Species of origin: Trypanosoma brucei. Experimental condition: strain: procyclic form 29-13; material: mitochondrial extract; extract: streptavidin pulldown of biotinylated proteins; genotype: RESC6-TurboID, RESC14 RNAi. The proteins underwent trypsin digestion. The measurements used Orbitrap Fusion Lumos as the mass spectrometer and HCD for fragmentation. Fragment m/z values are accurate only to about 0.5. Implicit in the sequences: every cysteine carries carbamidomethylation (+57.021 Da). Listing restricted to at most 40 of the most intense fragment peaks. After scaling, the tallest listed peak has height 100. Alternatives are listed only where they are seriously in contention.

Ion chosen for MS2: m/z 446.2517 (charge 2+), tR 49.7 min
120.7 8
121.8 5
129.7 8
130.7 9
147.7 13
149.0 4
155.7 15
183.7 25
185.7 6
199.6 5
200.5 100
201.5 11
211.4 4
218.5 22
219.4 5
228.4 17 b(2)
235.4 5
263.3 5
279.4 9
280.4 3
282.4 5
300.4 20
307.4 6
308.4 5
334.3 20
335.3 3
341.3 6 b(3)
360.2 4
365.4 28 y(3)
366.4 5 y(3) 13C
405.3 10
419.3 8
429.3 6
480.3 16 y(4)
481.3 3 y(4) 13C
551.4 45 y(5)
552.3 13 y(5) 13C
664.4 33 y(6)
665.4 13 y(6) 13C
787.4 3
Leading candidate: NLIADFAK, probability 0.99
Mods: none
Formula: C41H66N10O12
Matched intensity: 34%
Bond coverage: 4 of 7
Source protein: Chaperone protein DNAJ, putative (Tb09.211.0330, Q38EC6)
Protein positions: 302-309
Observed mass: 890.489 Da
Order taken from the database: N1-L2, F6-K8